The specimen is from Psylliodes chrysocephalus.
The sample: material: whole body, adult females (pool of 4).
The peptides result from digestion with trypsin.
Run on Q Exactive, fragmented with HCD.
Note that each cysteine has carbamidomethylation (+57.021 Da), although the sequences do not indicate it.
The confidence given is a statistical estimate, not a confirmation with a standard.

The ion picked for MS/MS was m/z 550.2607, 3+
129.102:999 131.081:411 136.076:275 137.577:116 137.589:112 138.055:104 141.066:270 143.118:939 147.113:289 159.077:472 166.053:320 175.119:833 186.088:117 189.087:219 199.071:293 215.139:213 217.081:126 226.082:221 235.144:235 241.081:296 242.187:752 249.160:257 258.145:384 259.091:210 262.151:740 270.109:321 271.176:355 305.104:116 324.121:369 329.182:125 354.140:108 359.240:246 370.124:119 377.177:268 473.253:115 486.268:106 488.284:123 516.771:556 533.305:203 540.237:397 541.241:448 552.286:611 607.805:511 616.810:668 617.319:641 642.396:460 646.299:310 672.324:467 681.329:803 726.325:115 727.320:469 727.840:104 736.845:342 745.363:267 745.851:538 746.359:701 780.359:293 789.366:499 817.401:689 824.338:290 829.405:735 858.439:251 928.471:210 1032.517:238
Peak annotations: 131.081 -> a2, 141.066 -> b2-H2O, 159.077 -> b2, 175.119 -> y1, 189.087 -> int SE-CO, 199.071 -> int SE-H2O, 217.081 -> int SE, 241.081 -> int EE-H2O, 259.091 -> int EE, 270.109 -> b3-H2O, 329.182 -> int KAE, 359.240 -> y3, 473.253 -> y8++, 488.284 -> y4, 516.771 -> y9++, 552.286 -> y10++, 607.805 -> y11-H2O++, 616.810 -> y11++, 617.319 -> y5, 672.324 -> y12-H2O++, 681.329 -> y12++, 736.845 -> y13-H2O++, 745.851 -> y13++, 746.359 -> y6, 780.359 -> y14-H2O++, 789.366 -> y14++, 817.401 -> y7, 928.471 -> y8-NH3, 1032.517 -> y9
Best hit: ASEEEASKAEEELAR (0.99)
PTMs: none; Molecular formula: C66H109N19O30; Intensity explained: 51%; Cleavages seen: 13 of 14; Measured neutral mass: 1647.760 Da; Order not shown by the fragments: L13-A14